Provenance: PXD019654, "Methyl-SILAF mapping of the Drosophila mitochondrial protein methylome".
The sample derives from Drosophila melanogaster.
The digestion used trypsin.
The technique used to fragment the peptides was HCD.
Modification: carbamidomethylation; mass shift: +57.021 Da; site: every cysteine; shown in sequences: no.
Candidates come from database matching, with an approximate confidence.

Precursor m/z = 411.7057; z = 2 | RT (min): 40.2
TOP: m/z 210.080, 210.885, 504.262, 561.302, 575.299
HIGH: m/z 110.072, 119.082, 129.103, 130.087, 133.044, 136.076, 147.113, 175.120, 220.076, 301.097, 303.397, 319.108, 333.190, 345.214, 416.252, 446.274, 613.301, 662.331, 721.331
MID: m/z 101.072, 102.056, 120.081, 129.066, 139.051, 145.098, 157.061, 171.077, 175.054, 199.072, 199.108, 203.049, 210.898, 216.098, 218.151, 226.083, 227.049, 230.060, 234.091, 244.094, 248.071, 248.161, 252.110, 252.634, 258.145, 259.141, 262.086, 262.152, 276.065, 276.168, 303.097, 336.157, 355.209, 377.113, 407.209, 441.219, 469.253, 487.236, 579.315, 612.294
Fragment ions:
| m/z | ion |
|---|---|
| 102.06 | imm. E |
| 129.10 | y1-H2O |
| 130.09 | y1-NH3 |
| 136.08 | imm. Y |
| 147.11 | y1 |
| 216.10 | a2 |
| 226.08 | b2-H2O |
| 244.09 | b2 |
| 248.16 | y2 |
| 345.21 | y3 |
| 416.25 | y4 |
| 561.30 | y5-H2O |
| 579.32 | y5 |
Match: NEYAPTK
Estimated confidence: 0.99
Formula: C36H55N9O13; Monoisotopic mass: 821.3919 Da; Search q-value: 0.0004; Source protein: GEO09367p1 (141315_at, Q95RA0); Protein positions: 121-127; Taxon: Drosophila melanogaster; Measured neutral mass: 821.397 Da; Residues whose order the peaks leave open: N1-E2
Probable co-eluting peptide: CSAPMTR [z=2] - y1 175.12, b2 248.07, y2 276.17, b3 319.11, y3 407.21, y4 504.26, y5 575.30, y6 662.33